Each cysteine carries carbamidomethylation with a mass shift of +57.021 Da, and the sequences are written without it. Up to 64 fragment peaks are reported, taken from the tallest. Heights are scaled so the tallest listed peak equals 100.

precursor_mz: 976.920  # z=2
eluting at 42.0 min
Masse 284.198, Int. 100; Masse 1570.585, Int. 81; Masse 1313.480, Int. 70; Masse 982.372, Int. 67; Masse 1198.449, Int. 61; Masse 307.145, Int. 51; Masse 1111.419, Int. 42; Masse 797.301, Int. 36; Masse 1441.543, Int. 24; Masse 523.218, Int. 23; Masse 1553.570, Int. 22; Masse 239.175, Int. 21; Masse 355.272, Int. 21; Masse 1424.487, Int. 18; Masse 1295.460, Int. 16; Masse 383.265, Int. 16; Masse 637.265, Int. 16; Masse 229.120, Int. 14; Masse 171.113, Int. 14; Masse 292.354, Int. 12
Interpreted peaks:
  171.113 b2
  229.120 internal VE
  284.198 b3
  307.145 y2
  355.272 a4
  383.265 b4
  523.218 y4
  637.265 y5
  797.301 y6
  982.372 y8
  1111.419 y9
  1198.449 y10
  1295.460 y11-H2O
  1313.480 y11
  1441.543 y12
  1553.570 y13-NH3
  1570.585 y13
Peptide: LGLVEQDSEGQCNSECK (99%)
Modified residues: only the fixed ones
Chemical formula: C76H125N23O33S2
Share of listed intensity explained: 93%
Backbone bonds with an ion: 12 of 16
Protein: AT4G29520-like protein (A0A097PSU3)
Position in protein: 69-85
Taxon: Solanum lycopersicum
Order not fixed by the main ion series: L1-G2, G10-Q11, S14-E15, C16-K17

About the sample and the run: The material is from Solanum lycopersicum. Sample details: strain: Micro-Tom; material: stamens from 10 mm floral buds. Peptides were produced with trypsin as the protease. Source instrument: Q Exactive.